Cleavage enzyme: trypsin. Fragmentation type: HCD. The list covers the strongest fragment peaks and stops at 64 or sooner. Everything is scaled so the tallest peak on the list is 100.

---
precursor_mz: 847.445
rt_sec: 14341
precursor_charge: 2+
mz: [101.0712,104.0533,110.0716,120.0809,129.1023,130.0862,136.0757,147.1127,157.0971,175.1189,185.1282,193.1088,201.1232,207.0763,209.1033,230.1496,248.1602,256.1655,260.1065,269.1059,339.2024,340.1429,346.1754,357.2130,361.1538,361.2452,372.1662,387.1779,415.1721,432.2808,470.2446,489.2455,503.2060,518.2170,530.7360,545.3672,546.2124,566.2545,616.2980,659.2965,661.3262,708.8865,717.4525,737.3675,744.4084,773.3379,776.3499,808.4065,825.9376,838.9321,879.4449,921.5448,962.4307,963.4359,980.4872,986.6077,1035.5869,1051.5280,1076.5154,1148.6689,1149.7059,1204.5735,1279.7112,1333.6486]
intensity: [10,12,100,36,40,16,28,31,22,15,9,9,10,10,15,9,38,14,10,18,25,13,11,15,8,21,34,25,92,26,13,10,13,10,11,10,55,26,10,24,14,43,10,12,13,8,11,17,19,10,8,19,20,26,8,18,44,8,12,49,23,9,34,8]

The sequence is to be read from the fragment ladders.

The precursor ion (m/z 847.445, charge 2+) has a neutral mass of 1692.875 Da.

From the C-terminus, the y series, with water plus one proton (19.018) as its origin:
y1 147.1127: +128.0949 = K
y2 248.1602: +101.0475 = T
y3 361.2452: +113.0850 = L/I
y4 432.2808: +71.0356 = A
y5 545.3672: +113.0864 = L/I
y7 717.4525: +172.0853 = possibly A + T
y9 921.5448: +204.0923 = possibly F + G
y10 1035.5869: +114.0421 = N
y11 1148.6689: +113.0820 = L/I
y12 1279.7112: +131.0423 = M
How far from the last y ion to MH+? 414.17 = an unresolved gap

b series (read from the N-terminus; start 1.007, a proton):
b1 207.0763: +206.0690 = Y with the terminal +43.01
b3 415.1721: +208.0958 = possibly A + H
b4 546.2124: +131.0403 = M
b5 659.2965: +113.0841 = L/I
b6 773.3379: +114.0414 = N
b? 1333.6486: +560.3107 = an unresolved gap
The last b ion falls 342.22 short of MH+ minus water, which corresponds to an unresolved gap

The steps fix [+43.0058]-Y{208.0958}MLN{204.0923}{172.0853}LALTK, where a mass stands for residues that they leave open. Any L could be I.

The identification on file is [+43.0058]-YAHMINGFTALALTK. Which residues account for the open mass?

Gap 208.0958 -> AH (208.096)
Gap 204.0923 -> GF (204.090)
Gap 172.0853 -> TA (172.085)
The whole peptide comes to 1692.866 Da, against 1692.875 measured.

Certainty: almost certain, 99%
Marked peaks: [(110.0716, "immonium H"), (415.1721, "b3"), (546.2124, "b4"), (1148.6689, "y11"), (1035.5869, "y10"), (708.8865, "y13^2"), (129.1023, "y1-18"), (248.1602, "y2"), (120.0809, "immonium F"), (1279.7112, "y12"), (147.1127, "y1"), (136.0757, "immonium Y"), (566.2545, "b10-18^2"), (432.2808, "y4"), (387.1779, "a3"), (659.2965, "b5"), (361.2452, "y3"), (921.5448, "y9"), (269.1059, "internal-HM"), (130.0862, "y1-17"), (209.1033, "internal-AH"), (357.2130, "internal-TALA"), (256.1655, "internal-ALA"), (744.4084, "y14^2"), (340.1429, "internal-AHM"), (104.0533, "immonium M"), (530.7360, "b9-18^2"), (717.4525, "y7"), (518.2170, "a4"), (260.1065, "b2-18"), (838.9321, "prec-17^2"), (207.0763, "b1"), (545.3672, "y5"), (230.1496, "y2-18"), (185.1282, "internal-AL"), (773.3379, "b6"), (1333.6486, "b12")]